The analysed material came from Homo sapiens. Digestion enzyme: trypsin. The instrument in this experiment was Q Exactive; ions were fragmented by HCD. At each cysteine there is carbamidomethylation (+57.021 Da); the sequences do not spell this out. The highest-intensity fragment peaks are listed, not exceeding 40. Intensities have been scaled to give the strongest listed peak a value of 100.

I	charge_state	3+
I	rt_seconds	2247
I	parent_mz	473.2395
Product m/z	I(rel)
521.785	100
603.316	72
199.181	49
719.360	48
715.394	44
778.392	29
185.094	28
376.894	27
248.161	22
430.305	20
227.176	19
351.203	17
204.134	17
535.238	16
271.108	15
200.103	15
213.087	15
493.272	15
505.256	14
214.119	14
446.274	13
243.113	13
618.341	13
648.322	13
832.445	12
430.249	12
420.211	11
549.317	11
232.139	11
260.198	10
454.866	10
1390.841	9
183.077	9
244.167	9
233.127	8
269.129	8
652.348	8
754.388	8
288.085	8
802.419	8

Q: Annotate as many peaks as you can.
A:
y2 +GR 232.139
y4 +CI 505.256
y5 +L 618.341
y6 +P 715.394
y8²⁺ +NR 493.272
y9²⁺ +G 521.785
y10²⁺ +Y 603.316
b2 +DP 213.087
a2 185.094

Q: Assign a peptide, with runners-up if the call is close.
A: DPYGNRPLCIGR [99%]
Probable co-eluting peptide: IIALDGDTK [z=2] - b2 227.176, y2 248.161, y4 420.211, y5 535.238, y6 648.322, y7 719.360, y8 832.445